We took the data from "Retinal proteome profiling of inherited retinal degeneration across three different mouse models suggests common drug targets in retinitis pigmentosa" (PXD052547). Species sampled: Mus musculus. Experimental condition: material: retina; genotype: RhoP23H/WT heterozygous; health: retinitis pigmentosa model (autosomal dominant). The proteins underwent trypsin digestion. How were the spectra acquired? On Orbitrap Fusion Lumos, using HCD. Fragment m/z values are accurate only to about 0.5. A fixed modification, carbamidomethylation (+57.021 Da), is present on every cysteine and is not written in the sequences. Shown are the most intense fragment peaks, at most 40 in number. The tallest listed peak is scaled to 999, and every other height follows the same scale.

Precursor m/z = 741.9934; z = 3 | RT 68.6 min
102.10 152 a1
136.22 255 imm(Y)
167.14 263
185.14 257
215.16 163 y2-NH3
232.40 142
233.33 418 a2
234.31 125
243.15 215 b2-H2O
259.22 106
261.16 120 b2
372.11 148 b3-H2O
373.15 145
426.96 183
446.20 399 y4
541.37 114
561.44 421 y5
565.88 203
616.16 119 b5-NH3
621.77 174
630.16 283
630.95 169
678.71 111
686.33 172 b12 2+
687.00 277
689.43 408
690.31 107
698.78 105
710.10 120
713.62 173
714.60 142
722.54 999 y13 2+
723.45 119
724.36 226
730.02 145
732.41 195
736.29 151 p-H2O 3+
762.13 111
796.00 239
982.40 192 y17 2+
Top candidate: EMEENFALEAANYEDTIGR with a sodium ion in place of a proton (+21.982 Da) (unlocalised) (confidence 90%)
Protein: Vimentin (Vim, Q3TFD9); Location: 346-364